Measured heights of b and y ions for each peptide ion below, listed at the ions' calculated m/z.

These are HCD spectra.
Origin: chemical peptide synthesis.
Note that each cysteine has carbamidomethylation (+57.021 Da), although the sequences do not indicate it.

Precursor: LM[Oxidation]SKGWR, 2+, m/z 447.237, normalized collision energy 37
175.119 34 y(1)
261.127 6 b(2)
273.661 5 y(4)²⁺
317.177 11 y(5)²⁺
361.198 7 y(2)
390.695 18 y(6)²⁺
418.220 69 y(3)
546.315 26 y(4)
633.347 100 y(5)
780.382 5 y(6)

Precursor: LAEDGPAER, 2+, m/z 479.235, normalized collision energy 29
175.119 10 y(1)
185.128 63 b(2)
236.629 6 y(4)²⁺
265.140 7 y(5)²⁺
304.162 9 y(2)
314.171 7 b(3)
322.654 1 y(6)²⁺
375.199 5 y(3)
387.175 3 y(7)²⁺
422.693 3 y(8)²⁺
429.198 5 b(4)
472.251 20 y(4)
486.219 1 b(5)
529.273 71 y(5)
644.300 57 y(6)
773.342 100 y(7)
783.352 1 b(8)
844.380 52 y(8)

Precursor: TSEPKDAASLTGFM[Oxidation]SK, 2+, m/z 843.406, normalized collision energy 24
147.113 3 y(1)
189.087 3 b(2)
234.145 8 y(2)
318.130 2 b(3)
381.180 6 y(3)
528.249 3 y(4)
585.270 8 y(5)
636.319 4 y(12)²⁺
658.304 8 b(6)
684.845 100 y(13)²⁺
686.318 11 y(6)
729.341 7 b(7)
749.366 8 y(14)²⁺
792.882 4 y(15)²⁺
799.402 5 y(7)
800.378 11 b(8)
886.434 12 y(8)
887.411 10 b(9)
957.471 8 y(9)
1000.495 6 b(10)
1028.508 11 y(10)
1101.542 2 b(11)
1143.535 15 y(11)
1158.564 2 b(12)
1305.632 4 b(13)
1368.683 10 y(13)
1452.667 2 b(14)

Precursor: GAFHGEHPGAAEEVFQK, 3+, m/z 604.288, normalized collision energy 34
129.066 26 b(2)
147.113 65 y(1)
275.171 20 y(2)
276.134 23 b(3)
368.662 14 b(7)²⁺
413.193 19 b(4)
422.240 21 y(3)
445.699 19 b(9)²⁺
481.217 19 b(10)²⁺
516.736 17 b(11)²⁺
521.308 7 y(4)
538.275 67 y(10)²⁺
581.257 42 b(12)²⁺
599.257 32 b(6)
606.804 7 y(11)²⁺
645.779 100 b(13)²⁺
650.351 15 y(5)
695.313 38 b(14)²⁺
699.836 19 y(13)²⁺
736.316 61 b(7)
768.365 22 y(14)²⁺
779.393 15 y(6)
850.430 16 y(7)
877.418 8 y(16)²⁺
921.468 14 y(8)
978.489 29 y(9)
1075.542 16 y(10)

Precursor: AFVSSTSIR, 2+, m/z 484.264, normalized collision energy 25
175.119 2 y(1)
219.113 93 b(2)
282.161 1 y(5)²⁺
288.203 1 y(2)
318.181 16 b(3)
325.677 1 y(6)²⁺
375.211 9 y(7)²⁺
375.235 4 y(3)
405.213 4 b(4)
448.745 3 y(8)²⁺
476.283 9 y(4)
492.245 1 b(5)
563.315 24 y(5)
593.293 1 b(6)
650.347 100 y(6)
749.415 73 y(7)
793.409 1 b(8)
896.484 1 y(8)